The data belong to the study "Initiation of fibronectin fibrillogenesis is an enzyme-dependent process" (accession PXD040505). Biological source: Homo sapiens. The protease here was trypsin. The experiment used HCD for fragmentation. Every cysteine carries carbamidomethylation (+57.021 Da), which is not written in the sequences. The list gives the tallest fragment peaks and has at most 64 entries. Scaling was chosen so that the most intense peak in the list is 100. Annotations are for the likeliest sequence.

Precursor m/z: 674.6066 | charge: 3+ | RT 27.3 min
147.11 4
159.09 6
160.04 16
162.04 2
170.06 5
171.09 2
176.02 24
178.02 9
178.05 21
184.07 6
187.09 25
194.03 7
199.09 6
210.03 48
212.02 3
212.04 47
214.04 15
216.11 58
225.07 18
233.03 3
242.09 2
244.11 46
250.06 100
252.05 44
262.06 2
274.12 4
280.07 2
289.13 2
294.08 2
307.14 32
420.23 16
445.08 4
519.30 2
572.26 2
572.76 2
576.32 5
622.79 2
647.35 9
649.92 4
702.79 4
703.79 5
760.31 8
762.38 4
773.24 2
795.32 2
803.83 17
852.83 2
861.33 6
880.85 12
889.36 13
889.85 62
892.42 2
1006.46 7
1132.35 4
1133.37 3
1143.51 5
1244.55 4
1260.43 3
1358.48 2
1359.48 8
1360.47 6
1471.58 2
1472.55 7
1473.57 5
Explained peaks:
147.11 y1+
159.09 imm. W
216.11 a2+
244.11 b2+
289.13 y2-H2O+
307.14 y2+
420.23 y3+
519.30 y4+
572.26 y10++
576.32 y5+
622.79 y11++
647.35 y6+
702.79 y12++
760.31 y13++
762.38 y7+
795.32 y14-NH3++
803.83 y14++
852.83 y15-NH3++
861.33 y15++
880.85 y16-H2O++
889.85 y16++
1006.46 y9+
1143.51 y10+
1244.55 y11+
1260.43 b11+
Best match: GWGN(+0.98)SDCTHDEDAGVICK 98%
Mods: deamidation on N4
Formula: C81H120N24O33S2
Calculated monoisotopic mass: 2020.7891 Da
Bond coverage: 15 of 17
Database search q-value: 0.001
Protein: Lysyl oxidase homolog 3 (LOXL3, P58215)
Location: 128-145
Species: Homo sapiens
Measured neutral mass: 2020.798 Da
Residues whose order the peaks leave open: G1-W2, D10-E11